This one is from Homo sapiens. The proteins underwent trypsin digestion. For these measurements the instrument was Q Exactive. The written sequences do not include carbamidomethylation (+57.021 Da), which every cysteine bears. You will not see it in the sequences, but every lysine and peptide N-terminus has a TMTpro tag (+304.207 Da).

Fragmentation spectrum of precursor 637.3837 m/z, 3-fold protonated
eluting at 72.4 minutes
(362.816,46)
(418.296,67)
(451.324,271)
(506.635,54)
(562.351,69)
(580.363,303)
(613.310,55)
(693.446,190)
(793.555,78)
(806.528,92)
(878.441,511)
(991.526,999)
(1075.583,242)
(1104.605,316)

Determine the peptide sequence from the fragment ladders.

Precursor m/z 637.3837 at 3+ works out to 1909.129 Da neutral mass.

y series, read from the C-terminus, beginning at water plus a proton (19.018):
y1 451.324: +432.306 = K(+304.21)
y2 580.363: +129.039 = E
y3 693.446: +113.083 = L/I
y4 806.528: +113.082 = L/I
Difference between MH+ and the last y ion: 1103.61 = a gap that this step does not resolve

Take a proton (1.007) as the start and read the b series from the N-terminus:
b1 418.296: +417.289 = L/I with the terminal +304.21
b? 878.441: +460.145 = a gap that this step does not resolve
b? 991.526: +113.085 = L/I
b? 1104.605: +113.079 = L/I

So far the sequence reads L(460.145 Da)LLLLEK, with masses in place of the unread parts. L stands for leucine or isoleucine, which have the same mass.

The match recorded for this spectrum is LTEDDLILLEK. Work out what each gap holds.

TEDD weighs 460.144, for the gap of 460.145.
Peptide mass: 1909.127 Da (calculated).

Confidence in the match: almost certain
Ion assignments: 451.324 is y(1); 580.363 is y(2); 693.446 is y(3); 806.528 is y(4); 418.296 is b(1); 878.441 is b(5); 991.526 is b(6); 1104.605 is b(7); 562.351 is y(2)-H2O